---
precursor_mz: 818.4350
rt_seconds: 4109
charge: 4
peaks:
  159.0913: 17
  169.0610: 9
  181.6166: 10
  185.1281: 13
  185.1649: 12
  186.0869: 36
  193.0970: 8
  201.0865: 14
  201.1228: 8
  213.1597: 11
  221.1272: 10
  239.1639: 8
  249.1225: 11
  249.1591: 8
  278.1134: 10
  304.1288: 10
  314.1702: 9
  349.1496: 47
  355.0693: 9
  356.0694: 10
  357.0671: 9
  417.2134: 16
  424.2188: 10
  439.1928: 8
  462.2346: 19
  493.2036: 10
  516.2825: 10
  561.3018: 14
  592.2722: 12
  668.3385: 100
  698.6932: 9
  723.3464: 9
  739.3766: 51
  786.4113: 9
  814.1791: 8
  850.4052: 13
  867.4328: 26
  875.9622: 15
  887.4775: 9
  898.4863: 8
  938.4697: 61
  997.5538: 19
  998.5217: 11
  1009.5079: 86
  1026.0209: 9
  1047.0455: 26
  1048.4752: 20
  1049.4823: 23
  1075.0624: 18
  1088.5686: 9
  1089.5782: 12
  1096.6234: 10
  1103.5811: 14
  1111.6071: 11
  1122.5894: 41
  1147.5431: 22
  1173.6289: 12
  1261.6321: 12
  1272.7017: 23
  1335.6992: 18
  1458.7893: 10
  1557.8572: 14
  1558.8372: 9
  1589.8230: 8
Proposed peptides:
* ANYIVGGLRAGTVWVNTYNVLAAQAPFGGYK [99%]
PTMs: none; Molecular formula: C152H228N40O41; Precursor mass error: +3.8 ppm; Intensity explained: 63%; Bonds covered: 16 of 30; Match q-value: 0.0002; Precursor neutral mass: 3269.711 Da
Assignments:
668.3385,y6+
1009.5079,y10+
938.4697,y9+
739.3766,y7+
349.1496,b3+
1122.5894,y11+
186.0869,b2+
867.4328,y8+
1272.7017,b13+
462.2346,b4+
997.5538,b10-H2O+
1335.6992,y13+
1075.0624,b20++
159.0913,imm(W)
561.3018,b5+
1557.8572,b15+
850.4052,y8-NH3+
185.1281,int LA
185.1649,int IV-CO
1173.6289,b12+
213.1597,int IV
493.2036,int NTYN
1458.7893,b14+
278.1134,int NY
424.2188,y4+
169.0610,b2-NH3+
814.1791,prec-NH3++++
201.1228,int TV

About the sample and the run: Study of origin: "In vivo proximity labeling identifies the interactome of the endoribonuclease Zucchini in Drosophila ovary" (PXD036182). The analysed material came from Drosophila melanogaster. Proteins were digested with trypsin. Instrument and fragmentation method: Orbitrap Eclipse, HCD.